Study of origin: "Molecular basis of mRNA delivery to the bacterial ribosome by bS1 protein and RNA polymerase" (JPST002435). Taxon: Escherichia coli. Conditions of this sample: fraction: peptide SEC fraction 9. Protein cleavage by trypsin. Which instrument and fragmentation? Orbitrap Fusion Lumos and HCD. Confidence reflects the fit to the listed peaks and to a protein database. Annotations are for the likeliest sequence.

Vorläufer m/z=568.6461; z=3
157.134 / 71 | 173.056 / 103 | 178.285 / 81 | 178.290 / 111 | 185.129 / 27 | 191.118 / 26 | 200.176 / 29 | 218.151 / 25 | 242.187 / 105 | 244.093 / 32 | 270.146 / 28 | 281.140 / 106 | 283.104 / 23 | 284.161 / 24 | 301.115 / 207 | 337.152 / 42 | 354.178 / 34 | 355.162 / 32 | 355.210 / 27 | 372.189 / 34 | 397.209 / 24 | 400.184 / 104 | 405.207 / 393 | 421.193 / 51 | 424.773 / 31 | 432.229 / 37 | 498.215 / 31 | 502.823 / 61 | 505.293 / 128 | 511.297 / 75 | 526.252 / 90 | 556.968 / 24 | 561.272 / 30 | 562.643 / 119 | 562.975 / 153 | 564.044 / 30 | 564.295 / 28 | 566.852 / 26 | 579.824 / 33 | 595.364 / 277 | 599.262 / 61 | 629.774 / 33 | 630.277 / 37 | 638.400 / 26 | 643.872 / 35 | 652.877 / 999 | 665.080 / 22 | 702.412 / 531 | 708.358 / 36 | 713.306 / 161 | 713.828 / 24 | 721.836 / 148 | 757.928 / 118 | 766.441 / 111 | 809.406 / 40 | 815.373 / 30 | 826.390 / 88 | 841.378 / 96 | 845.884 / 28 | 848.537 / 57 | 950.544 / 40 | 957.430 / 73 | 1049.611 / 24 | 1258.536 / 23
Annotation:
218.151,y2 +AK
355.210,y3 +H
638.400,y6 +AVI
848.537,y8 +PL
424.773,y8++
502.823,y9++ +R
566.852,y10++ +Q
595.364,y11++ +G
652.877,y12++ +D
702.412,y13++ +V
766.441,y14++ +Q
511.297,y14+++
173.056,b2 +GD
301.115,b3 +Q
400.184,b4 +V
643.872,y12-H2O++
757.928,y14-NH3++
283.104,b3-H2O
372.189,a4
562.643,parent-H2O+++
562.975,parent-NH3+++
157.134,internal LA-CO
185.129,internal LA
244.093,internal DQ
Peptide call: GDQVDGQRPLAVIHAK
Reliability: 0.99
Alternatives: none in contention
PTMs: none
Precursor mass error: +2.9 ppm
Bonds covered: 10 of 15
From protein: Thymidine phosphorylase (deoA, Q8XB35)
Protein's organism: Escherichia coli
Specificity: one end was not made by the enzyme